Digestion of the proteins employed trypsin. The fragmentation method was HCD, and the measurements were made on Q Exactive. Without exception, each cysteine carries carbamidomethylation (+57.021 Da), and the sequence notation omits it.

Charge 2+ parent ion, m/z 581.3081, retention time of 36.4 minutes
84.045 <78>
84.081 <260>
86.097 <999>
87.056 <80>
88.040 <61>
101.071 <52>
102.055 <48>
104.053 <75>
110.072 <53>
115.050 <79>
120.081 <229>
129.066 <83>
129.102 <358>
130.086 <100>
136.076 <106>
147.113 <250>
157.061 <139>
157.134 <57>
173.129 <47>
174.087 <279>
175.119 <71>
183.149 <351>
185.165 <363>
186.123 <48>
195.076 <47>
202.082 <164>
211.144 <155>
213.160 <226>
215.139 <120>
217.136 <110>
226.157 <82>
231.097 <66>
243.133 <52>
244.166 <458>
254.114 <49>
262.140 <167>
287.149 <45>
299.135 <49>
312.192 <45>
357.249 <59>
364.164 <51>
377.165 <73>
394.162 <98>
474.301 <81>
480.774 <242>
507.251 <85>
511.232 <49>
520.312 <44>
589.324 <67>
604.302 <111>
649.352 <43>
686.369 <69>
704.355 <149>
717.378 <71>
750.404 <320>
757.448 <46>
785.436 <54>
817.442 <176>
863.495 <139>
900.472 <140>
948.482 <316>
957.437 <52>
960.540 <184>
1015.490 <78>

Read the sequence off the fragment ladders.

With m/z 581.3081 and charge 2+, the precursor has a neutral mass of 1160.602 Da.

y ions, from the C-terminus, starting at water plus a proton (19.018):
y1 147.113: +128.095 = K
y2 244.166: +97.053 = P
y3 357.249: +113.083 = L/I
y4 520.312: +163.063 = Y
y5 649.352: +129.040 = E
y6 750.404: +101.052 = T
y7 863.495: +113.091 = L/I
y8 960.540: +97.045 = P
Step from the final y ion to the whole peptide (MH+): 201.07 = maybe N + S; order not shown

From the N-terminus, the b series, with one proton (1.007) as its origin:
b2 202.082: +201.075 = maybe N + S; order not shown
b3 299.135: +97.053 = P

Sequence with mass gaps: <gap 201.075>PLTEYLPK. Mass does not tell L from I, so L stands for either.

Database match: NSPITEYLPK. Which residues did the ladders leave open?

The gap of 201.075 is NS, calculated 201.075.
Total: 1160.608 Da calculated, 1160.602 Da from the precursor.

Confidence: highly likely
Peak identities: 147.11 [y1]; 244.17 [y2]; 357.25 [y3]; 520.31 [y4]; 649.35 [y5]; 750.40 [y6]; 863.50 [y7]; 960.54 [y8]; 480.77 [y8++]; 202.08 [b2]; 299.14 [b3]; 129.10 [y1-H2O]; 130.09 [y1-NH3]; 226.16 [y2-H2O]; 87.06 [a1]; 174.09 [a2]; 183.15 [internal PI-CO]; 211.14 [internal PI]; 215.14 [internal IT]; 231.10 [internal TE]; 312.19 [internal PIT]; 394.16 [internal TEY]; 604.30 [internal PITEY]; 717.38 [internal PITEYL]; 84.05 [imm E-H2O]; 84.08 [imm K-NH3]; 86.10 [imm L/I]; 102.06 [imm E]; 136.08 [imm Y]